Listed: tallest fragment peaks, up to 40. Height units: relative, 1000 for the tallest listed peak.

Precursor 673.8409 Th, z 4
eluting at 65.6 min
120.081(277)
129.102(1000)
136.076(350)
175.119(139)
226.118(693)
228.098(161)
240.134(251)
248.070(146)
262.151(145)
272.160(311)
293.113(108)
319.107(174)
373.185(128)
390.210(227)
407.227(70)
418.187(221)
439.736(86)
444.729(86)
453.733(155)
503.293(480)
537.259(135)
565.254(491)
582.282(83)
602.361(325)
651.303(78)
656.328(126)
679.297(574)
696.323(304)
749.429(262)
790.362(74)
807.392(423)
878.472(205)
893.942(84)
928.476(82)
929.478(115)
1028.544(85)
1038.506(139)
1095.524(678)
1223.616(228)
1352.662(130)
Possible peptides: {"RC[+57.0215]TFNKVTGLYEKGC[+57.0215]EFVLQSR": "confident"}
Chemical formula: C117H186N34O35S2
Calculated mass: 2691.3261 Da
Bonds covered: 16 of 21
Protein's organism: Homo sapiens
Observed mass: 2691.334 Da
Order taken from the database: R1-T3, T8-Y11
Interpreted peaks:
m/z 120.081: F immonium
m/z 136.076: Y immonium
m/z 175.119: y1
m/z 262.151: y2
m/z 272.160: internal TGL
m/z 293.113: internal YE
m/z 373.185: y3-NH3
m/z 390.210: y3
m/z 418.187: b3
m/z 439.736: y7++
m/z 444.729: b7-H2O++
m/z 453.733: b7++
m/z 503.293: y4
m/z 537.259: a4
m/z 565.254: b4
m/z 602.361: y5
m/z 651.303: a5
m/z 679.297: b5
m/z 749.429: y6
m/z 790.362: b6-NH3
m/z 807.392: b6
m/z 878.472: y7
m/z 893.942: y15++
m/z 1038.506: y8
m/z 1095.524: y9
m/z 1223.616: y10
m/z 1352.662: y11

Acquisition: Source species: Homo sapiens. Sample details: clinical group: histologically normal; time: adult; material: rectum; extract: basic reversed-phase peptide fractionation; method: basic reversed-phase fractionation, LTQ Orbitrap Elite; fraction: 02. Protease: trypsin. Precursor fragmentation: HCD.